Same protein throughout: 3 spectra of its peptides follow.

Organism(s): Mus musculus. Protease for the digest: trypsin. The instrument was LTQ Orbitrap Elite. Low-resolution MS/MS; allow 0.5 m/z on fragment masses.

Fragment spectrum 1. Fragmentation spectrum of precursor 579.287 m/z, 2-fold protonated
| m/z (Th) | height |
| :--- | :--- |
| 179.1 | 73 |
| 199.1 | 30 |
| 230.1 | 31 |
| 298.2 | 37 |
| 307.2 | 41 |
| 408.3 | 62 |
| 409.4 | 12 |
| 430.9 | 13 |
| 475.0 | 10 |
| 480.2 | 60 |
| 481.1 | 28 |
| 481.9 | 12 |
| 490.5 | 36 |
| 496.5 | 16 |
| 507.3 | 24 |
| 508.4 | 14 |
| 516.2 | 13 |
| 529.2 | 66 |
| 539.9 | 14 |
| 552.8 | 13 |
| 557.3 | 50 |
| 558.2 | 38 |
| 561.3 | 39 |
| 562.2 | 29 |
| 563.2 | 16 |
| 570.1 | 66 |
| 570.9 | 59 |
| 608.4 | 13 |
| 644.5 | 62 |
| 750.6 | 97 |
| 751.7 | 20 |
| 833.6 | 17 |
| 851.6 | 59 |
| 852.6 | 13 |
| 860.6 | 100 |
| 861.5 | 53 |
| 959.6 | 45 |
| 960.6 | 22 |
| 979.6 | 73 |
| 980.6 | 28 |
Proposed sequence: TPVSEHVTKC(+57.02), probability 99%
Ion assignments:
179.1	y1
199.1	b2
298.2	b3
307.2	y2
408.3	y3
409.4	y3+i
430.9	y7^2
480.2	y8^2
496.5	b5-H2O
507.3	y4
529.2	y9^2
570.1	p-H2O^2
644.5	y5
750.6	b7
751.7	b7+i
833.6	b8-H2O
851.6	b8
852.6	b8+i
860.6	y7
861.5	y7+i
959.6	y8
960.6	y8+i
979.6	b9
980.6	b9+i

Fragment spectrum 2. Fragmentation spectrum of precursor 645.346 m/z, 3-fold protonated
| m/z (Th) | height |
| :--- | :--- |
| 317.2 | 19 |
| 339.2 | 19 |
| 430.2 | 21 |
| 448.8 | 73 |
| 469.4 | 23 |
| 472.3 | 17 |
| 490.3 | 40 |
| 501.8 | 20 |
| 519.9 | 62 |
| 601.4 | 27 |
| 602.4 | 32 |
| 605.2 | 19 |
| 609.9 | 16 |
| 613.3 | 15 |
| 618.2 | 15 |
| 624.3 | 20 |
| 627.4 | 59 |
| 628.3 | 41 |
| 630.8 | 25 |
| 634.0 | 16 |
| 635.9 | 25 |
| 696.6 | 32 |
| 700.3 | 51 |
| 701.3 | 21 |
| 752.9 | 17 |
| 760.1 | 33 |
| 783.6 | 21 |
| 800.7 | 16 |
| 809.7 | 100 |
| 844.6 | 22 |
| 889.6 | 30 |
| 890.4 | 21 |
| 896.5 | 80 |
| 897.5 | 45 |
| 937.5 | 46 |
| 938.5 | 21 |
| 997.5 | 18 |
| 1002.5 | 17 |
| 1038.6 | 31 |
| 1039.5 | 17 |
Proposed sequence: (+57.02)-VC(+57.02)LLHEKTPVSEHVTK, probability 90%
Ion assignments:
317.2	b2
430.2	b3
448.8	y8^2
469.4	b7^2
519.9	b8^2
613.3	y5
618.2	b10^2
696.6	y12^2
700.3	y6
701.3	y6+i
752.9	y13^2
800.7	y14-H2O^2
809.7	y14^2
889.6	y15^2
896.5	y8
897.5	y8+i
937.5	b7
938.5	b7+i
997.5	y9
1038.6	b8
1039.5	b8+i

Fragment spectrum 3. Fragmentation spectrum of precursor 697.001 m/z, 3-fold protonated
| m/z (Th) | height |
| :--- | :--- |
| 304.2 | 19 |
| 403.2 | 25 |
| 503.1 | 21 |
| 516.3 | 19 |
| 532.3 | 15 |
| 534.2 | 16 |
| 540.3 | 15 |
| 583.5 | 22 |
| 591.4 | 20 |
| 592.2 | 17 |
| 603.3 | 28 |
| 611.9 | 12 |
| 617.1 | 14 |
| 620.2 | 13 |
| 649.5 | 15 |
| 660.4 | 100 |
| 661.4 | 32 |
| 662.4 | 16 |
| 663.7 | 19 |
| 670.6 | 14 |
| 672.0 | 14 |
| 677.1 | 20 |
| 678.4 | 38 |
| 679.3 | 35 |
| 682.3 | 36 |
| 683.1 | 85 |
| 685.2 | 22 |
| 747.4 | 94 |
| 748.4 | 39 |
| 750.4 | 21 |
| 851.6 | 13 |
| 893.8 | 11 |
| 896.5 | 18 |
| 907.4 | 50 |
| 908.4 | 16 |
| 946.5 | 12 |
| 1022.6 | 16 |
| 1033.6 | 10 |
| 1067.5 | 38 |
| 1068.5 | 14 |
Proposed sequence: TPVSEHVTK(+43.01)C(+57.02)C(+57.02)SGSLVER, probability 90%
Ion assignments:
304.2	y2
403.2	y3
516.3	y4
534.2	y9^2
603.3	y5
620.2	y10^2
660.4	y6
661.4	y6+i
670.6	y11^2
672.0	b11^2
747.4	y7
748.4	y7+i
750.4	b7
893.8	b16^2
896.5	y15^2
907.4	y8
908.4	y8+i
1022.6	b9
1067.5	y9
1068.5	y9+i

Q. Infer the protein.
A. Albumin (Alb, P07724).

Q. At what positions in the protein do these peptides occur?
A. VCLLHEKTPVSEHVTK (484-499), TPVSEHVTKC (491-500), TPVSEHVTKCCSGSLVER (491-508).

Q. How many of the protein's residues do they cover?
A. 25 of 608 amino acid residues (4%).